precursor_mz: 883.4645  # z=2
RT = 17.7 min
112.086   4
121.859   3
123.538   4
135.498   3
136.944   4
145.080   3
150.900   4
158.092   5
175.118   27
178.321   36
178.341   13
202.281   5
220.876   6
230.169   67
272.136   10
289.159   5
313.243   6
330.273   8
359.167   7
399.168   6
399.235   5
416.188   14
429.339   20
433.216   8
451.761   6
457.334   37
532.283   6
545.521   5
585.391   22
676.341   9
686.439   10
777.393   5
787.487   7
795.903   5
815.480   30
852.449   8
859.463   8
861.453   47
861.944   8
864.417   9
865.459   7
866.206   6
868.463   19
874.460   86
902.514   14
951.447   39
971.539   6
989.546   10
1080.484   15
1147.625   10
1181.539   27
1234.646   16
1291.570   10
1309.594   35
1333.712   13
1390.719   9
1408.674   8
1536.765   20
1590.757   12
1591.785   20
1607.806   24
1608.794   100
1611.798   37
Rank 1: K[+229.1629]VQTESSTGSVGSNR
Certainty: fairly confident
Other candidates: [+229.1629]-KVQTESSTGSVGSNR (doubtful)
Formula: C68[13C]4H125N22[15N]O28
Monoisotopic mass: 1764.9169 Da
Precursor mass error: -1.4 ppm
Share of listed intensity explained: 58%
From protein: Protein pelota homolog (PELO, Q9BRX2)
Taxon: Homo sapiens
Annotated peaks for the first candidate:
R-NH3 immonium: 112.086
y1-NH3: 158.092
y1: 175.118
intact tag: 230.169
y2-NH3: 272.136
y2: 289.159
a1: 330.273
y3-NH3: 359.167
y4-NH3: 416.188
a2: 429.339
y4: 433.216
b2: 457.334
y5: 532.283
b3: 585.391
y7: 676.341
b4: 686.439
y8: 777.393
a5: 787.487
b5: 815.480
y9: 864.417
parent-H2O^2+: 874.460
b6: 902.514
y10: 951.447
b7-H2O: 971.539
b7: 989.546
y11: 1080.484
b9: 1147.625
y12: 1181.539
b10: 1234.646
y13-H2O: 1291.570
y13: 1309.594
b11: 1333.712
y14: 1408.674

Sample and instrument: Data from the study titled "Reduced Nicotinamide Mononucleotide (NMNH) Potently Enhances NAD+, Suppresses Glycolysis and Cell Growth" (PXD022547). Biological source: Homo sapiens. Sample details: material: cultured cells. Digestion enzyme: trypsin. MS2 spectra: HCD, acquired on Orbitrap Fusion Lumos.